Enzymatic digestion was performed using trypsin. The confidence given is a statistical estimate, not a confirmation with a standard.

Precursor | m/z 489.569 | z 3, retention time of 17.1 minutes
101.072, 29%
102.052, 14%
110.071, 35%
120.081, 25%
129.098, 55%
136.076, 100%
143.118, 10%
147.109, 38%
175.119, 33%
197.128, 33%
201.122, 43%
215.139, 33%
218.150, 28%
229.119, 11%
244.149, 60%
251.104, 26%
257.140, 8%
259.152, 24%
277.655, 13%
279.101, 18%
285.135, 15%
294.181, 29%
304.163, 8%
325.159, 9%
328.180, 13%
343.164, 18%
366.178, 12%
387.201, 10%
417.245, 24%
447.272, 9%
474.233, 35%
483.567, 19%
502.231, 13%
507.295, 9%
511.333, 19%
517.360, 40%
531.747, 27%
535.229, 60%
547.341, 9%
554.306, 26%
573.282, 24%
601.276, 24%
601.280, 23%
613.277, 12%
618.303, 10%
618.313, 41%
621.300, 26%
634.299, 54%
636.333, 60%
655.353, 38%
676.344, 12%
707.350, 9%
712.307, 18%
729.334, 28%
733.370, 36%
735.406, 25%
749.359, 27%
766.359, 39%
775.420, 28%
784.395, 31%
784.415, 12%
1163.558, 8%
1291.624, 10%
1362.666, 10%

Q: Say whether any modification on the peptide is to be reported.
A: No, there is none to report.

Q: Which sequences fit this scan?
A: QLYDYETHLER
Assignment confidence: very high, 99%
Runners-up: none in contention

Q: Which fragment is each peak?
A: a1 at 101.07, immonium H at 110.07, immonium Y at 136.08, y1 at 175.12, y4²⁺ at 277.66, y2 at 304.16, y5²⁺ at 328.18, b3-H2O at 387.20, y3 at 417.25, y7²⁺ at 474.23, precursor-H2O³⁺ at 483.57, b4-H2O at 502.23, y8²⁺ at 531.75, y4 at 554.31, y9²⁺ at 613.28, y5 at 655.35, y6 at 784.40

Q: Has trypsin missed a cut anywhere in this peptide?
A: None.

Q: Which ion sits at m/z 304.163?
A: The m/z 304.163 peak is y2, meaning the last 2 residues (ER), charge 1+.